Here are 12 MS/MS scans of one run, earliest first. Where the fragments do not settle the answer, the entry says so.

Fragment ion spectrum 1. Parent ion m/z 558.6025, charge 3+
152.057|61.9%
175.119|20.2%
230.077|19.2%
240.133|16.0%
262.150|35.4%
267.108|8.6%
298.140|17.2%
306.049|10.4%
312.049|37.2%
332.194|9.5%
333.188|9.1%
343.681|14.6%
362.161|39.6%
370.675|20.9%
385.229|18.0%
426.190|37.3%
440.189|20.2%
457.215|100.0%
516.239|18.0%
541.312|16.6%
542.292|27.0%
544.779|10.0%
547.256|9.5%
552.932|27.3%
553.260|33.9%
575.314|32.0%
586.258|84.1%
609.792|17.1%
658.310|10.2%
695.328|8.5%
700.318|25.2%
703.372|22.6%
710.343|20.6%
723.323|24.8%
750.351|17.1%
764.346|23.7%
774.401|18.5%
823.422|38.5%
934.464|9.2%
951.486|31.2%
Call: RANDEHQIEQVGQK with a sodium ion in place of a proton (+21.982 Da) (unlocalised)
Estimated probability: 90%
From protein: Ketol-acid reductoisomerase (NADP(+)) (ilvC, Q5LTP7)
Protein's organism: Ruegeria pomeroyi
Ion assignments:
mz,ion
457.22,b4+
586.26,b5+
362.16,b6++
823.42,y7+
426.19,b7++
951.49,y8+
552.93,prec-NH3+++
542.29,y5-NH3+
700.32,b12++
723.32,b6+
764.35,b13++
710.34,y6+
440.19,b4-NH3+
230.08,int(ND)
750.35,y13-H2O++
544.78,y9++
332.19,y3+
934.46,y8-NH3+
267.11,int(EH)

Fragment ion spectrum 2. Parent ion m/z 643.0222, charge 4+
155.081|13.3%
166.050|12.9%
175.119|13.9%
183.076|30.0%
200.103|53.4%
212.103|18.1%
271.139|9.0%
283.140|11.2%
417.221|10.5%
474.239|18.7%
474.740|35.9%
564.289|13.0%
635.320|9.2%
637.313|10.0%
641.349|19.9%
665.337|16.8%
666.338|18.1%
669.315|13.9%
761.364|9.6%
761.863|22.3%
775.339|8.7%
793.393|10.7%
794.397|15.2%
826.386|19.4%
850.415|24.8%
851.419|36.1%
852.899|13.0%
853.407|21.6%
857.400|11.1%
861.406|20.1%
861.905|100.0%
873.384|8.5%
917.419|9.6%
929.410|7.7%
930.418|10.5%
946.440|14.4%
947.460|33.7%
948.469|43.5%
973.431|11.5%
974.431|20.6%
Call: MDGNDAPNAGQC[+57.0215]PVM[+15.9949]HGHAAGTGMR selected as M+1
Estimated probability: 35%
Runners-up: MDGNDAPNAGQC[+57.0215]PVMHGHAAGTGM[+15.9949]R selected as M+1 (prob. 5%)
Ion assignments, assuming the first:
mz,ion
974.43,y19-NH3++
669.32,y13++
175.12,y1+
857.40,y9+
637.31,y13-CH4SO++

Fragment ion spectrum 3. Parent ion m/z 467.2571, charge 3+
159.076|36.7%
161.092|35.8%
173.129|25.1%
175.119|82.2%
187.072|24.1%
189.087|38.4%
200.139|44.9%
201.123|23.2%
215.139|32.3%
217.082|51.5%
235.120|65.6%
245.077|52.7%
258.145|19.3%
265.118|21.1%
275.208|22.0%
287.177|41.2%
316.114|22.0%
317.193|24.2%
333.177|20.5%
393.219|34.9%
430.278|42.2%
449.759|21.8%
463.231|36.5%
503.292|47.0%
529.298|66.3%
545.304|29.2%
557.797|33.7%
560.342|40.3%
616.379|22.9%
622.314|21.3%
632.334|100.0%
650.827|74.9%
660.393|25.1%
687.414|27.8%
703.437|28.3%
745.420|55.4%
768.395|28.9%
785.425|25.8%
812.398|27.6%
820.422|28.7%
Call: SAPHLDFAGEVKK selected as M+1
Estimated probability: 20%
Runners-up: GGLLSSPRSEAGIR (prob. 10%)
Ion assignments, assuming the first:
mz,ion
560.34,y5+
159.08,b2+
275.21,y2+

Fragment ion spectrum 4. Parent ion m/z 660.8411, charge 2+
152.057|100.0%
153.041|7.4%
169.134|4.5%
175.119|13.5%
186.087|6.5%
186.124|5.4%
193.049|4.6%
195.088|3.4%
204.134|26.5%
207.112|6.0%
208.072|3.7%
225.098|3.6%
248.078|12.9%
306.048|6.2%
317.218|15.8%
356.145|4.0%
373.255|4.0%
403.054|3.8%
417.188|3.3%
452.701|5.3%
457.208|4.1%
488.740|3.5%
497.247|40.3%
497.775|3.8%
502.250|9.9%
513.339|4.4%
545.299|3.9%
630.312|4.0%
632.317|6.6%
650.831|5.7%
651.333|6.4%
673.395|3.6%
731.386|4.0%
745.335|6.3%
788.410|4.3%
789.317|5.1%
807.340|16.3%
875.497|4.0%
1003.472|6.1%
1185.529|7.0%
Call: YGSHTFNPVIGK selected as M+1
Estimated probability: 80%
Ion assignments:
mz,ion
204.13,y2+
807.34,b7+
317.22,y3+
651.33,prec-H2O++
1003.47,b9+
186.12,y2-H2O+
452.70,b8++
513.34,y5+
875.50,y8+
497.78,y9-H2O++

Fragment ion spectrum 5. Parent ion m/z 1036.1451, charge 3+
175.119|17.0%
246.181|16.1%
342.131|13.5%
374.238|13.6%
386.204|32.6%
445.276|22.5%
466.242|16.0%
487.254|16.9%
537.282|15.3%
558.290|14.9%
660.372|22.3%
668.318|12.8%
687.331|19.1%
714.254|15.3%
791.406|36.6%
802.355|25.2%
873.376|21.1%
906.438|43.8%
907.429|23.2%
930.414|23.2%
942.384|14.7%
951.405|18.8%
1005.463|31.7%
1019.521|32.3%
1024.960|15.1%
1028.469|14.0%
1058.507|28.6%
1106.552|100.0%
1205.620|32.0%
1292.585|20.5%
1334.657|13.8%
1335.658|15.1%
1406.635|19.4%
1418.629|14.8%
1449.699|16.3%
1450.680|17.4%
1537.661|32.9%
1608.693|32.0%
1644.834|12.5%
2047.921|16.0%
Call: AAKDTAEDQKPEDQEDEVSLDMSQAQVK selected as M+1
Estimated probability: 85%
Runners-up: AAKDTAEDQKPEDQ[+0.9840]EDEVSLDMSQAQVK (prob. 10%)
Chemical formula: C126H205N35O54S
Calculated mass: 3104.4092 Da
Bond coverage: 18 of 27
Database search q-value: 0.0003
From protein: RNA polymerase sigma factor RpoD (rpoD, Q5LSL7)
Protein's organism: Ruegeria pomeroyi
Residues the ladder does not order: A1-D4, P11-E15, S23-Q24, V27-K28
Ion assignments, assuming the first:
mz,ion
1106.55,y10+
906.44,y8+
791.41,y7+
386.20,b4+
1019.52,y9+
1205.62,y11+
1058.51,b10+
802.36,b8+
930.41,b9+
445.28,y4+
660.37,y6+
687.33,b7+
487.25,b5+
1449.70,y13+
246.18,y2+
2047.92,y18+
714.25,int(PEDQED)
1335.66,y12+ isotope
558.29,b6+
942.38,b17-NH3++
1334.66,y12+
374.24,y3+
342.13,int(PED)

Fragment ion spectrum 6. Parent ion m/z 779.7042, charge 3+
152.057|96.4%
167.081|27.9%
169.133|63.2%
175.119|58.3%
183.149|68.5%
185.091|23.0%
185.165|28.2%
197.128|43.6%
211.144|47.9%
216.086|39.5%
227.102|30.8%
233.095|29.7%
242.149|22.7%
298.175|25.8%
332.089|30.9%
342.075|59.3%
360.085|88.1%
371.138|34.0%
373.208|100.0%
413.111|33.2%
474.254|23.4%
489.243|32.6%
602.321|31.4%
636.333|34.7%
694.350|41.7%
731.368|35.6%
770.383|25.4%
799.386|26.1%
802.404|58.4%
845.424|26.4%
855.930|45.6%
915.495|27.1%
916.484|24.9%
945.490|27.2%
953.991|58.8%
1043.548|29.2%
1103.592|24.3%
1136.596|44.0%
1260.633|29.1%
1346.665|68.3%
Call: unassigned

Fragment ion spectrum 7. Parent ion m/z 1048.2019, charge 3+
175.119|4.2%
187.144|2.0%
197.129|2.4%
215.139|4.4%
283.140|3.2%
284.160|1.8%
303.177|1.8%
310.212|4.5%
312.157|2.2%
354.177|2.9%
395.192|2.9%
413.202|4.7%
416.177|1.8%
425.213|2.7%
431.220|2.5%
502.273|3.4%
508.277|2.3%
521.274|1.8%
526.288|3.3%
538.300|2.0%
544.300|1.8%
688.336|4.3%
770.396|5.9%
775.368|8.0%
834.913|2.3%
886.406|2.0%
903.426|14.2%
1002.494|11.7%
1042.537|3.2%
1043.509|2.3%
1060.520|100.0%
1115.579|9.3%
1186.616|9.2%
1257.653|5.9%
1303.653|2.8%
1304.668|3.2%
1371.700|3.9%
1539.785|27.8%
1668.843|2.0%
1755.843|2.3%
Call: no peptide assigned

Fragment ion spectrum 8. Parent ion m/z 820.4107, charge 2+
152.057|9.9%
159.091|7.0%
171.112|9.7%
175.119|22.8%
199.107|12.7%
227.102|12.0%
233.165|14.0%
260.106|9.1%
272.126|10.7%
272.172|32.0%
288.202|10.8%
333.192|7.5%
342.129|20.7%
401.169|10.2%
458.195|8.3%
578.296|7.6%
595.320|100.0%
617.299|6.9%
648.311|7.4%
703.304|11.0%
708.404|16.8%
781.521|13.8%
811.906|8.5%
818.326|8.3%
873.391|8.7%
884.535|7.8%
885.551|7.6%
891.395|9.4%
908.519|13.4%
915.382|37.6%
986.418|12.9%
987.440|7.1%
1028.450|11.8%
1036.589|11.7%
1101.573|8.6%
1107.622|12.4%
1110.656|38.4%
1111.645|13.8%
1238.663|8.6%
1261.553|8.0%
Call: DGVEMAQSLLPPEPR selected as M+1
Estimated probability: 99%
Chemical formula: C70H115N19O24S
Calculated mass: 1637.8083 Da
Bond coverage: 10 of 14
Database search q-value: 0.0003
From protein: Ribosomal RNA large subunit methyltransferase J (rlmJ, Q5LWC1)
Protein's organism: Ruegeria pomeroyi
Residues the ladder does not order: D1-V3, P11-E13
Ion assignments:
mz,ion
595.32,y5+
272.17,y2+
175.12,y1+
708.40,y6+
908.52,y8+
199.11,int(PE-CO)
1107.62,y10+
227.10,int(PE)
1036.59,y9+
272.13,b3+
401.17,b4+
1238.66,y11+
818.33,b8+
578.30,y5-NH3+

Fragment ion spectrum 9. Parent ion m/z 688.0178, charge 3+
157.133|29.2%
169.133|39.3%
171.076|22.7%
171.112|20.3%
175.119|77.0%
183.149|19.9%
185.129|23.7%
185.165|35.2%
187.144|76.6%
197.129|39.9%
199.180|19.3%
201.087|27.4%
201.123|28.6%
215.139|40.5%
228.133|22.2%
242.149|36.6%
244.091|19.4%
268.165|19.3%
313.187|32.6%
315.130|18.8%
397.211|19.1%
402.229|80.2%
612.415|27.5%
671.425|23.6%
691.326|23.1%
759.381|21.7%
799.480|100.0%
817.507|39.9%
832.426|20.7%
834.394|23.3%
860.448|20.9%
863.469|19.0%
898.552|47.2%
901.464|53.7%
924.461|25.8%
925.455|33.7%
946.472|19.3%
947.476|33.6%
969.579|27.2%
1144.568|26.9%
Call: TLTLDHIYDADPDRLFR selected as M+1
Estimated probability: 70%
Ion assignments:
mz,ion
402.23,y6++
175.12,y1+
187.14,a2+
901.46,y7-NH3+
215.14,b2+
197.13,b2-H2O+
759.38,y12++

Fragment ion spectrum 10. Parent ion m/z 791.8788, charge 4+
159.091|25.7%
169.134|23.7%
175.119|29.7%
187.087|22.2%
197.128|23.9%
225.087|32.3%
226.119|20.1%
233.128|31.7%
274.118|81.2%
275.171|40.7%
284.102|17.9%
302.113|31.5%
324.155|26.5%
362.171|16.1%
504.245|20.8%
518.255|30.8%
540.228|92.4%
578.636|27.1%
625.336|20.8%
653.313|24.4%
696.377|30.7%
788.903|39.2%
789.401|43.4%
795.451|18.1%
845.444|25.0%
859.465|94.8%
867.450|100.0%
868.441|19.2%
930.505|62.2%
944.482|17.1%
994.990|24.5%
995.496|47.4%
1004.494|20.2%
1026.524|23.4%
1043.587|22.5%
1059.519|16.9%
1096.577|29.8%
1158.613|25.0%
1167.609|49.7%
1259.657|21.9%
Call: DWQC[+57.0215]GTHQVDFVLPERLDATYIGADGAK selected as M+2
Estimated probability: 55%
Ion assignments:
mz,ion
274.12,a2+
789.40,y15++ isotope
275.17,y3+
788.90,y15++
302.11,b2+
518.26,y6+
159.09,immonium W
845.44,y16++
187.09,y4-NH3++
284.10,b2-H2O+
362.17,int(VDF)

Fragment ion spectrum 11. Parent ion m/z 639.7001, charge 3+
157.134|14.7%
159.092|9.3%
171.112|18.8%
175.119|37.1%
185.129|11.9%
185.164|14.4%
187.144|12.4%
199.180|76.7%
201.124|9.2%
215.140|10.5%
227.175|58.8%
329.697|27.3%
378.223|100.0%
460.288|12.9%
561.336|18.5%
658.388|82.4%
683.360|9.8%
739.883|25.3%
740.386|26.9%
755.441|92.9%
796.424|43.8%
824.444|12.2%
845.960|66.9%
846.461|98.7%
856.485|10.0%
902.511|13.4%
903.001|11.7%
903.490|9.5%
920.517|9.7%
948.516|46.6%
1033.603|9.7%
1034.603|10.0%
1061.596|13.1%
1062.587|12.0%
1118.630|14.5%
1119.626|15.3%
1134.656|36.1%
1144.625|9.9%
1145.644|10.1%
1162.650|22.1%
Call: LLVLNFPELTPPTTIAR with a sodium ion in place of a proton (+21.982 Da); the site is not settled
Estimated probability: 90%
From protein: Glutathione synthetase (gshB, Q5LWE1)
Protein's organism: Ruegeria pomeroyi
Ion assignments:
mz,ion
378.22,y7++
846.46,y15++ isotope
755.44,y7+
658.39,y6+
199.18,a2+
845.96,y15++
227.18,b2+
948.52,b8+
796.42,y14++
175.12,y1+
1134.66,a10+
329.70,y6++
740.39,y13++ isotope
739.88,y13++
1162.65,b10+
561.34,y5+
157.13,int(IA-CO)
902.51,y16++
1061.60,b9+
460.29,y4+
187.14,int(LT-CO)
185.13,int(IA)
215.14,int(LT)
856.49,y8+
1034.60,a9+ isotope
1144.63,b10-H2O+
1033.60,a9+
920.52,a8+

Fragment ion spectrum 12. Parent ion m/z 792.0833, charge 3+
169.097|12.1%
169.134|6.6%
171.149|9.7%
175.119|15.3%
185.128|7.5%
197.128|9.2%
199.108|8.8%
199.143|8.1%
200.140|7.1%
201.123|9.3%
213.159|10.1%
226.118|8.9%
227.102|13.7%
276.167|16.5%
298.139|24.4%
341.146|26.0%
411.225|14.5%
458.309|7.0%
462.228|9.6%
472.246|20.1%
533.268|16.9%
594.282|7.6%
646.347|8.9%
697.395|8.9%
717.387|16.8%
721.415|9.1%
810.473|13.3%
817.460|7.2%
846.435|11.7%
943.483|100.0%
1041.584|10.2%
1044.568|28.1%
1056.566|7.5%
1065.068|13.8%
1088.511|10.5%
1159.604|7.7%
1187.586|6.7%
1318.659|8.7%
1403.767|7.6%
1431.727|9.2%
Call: SSAPALEQQIASLLPEALAGETR, carrying a sodium ion in place of a proton (+21.982 Da) at an undetermined site
Estimated probability: 40%
Ion assignments:
mz,ion
943.48,y9+
298.14,int(PEA)
472.25,y9++
533.27,y5+
717.39,y7+
276.17,y2+
175.12,y1+
411.23,int(LPEA)
1065.07,y20++
227.10,int(PE)
169.10,int(AP)
846.44,y8+
462.23,y4+
201.12,int(SL)
1431.73,b14+
646.35,y6+
199.11,int(PE-CO)
1318.66,b13+
1056.57,y10+
185.13,int(AL)

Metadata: Organisms in this study: Alteromonas macleodii and Ruegeria pomeroyi DSS-3. Sample conditions: strain: DSS-3; material: cells; medium: glucose + acetate. Digestion enzyme: trypsin. Mass spectrometer: Orbitrap Fusion.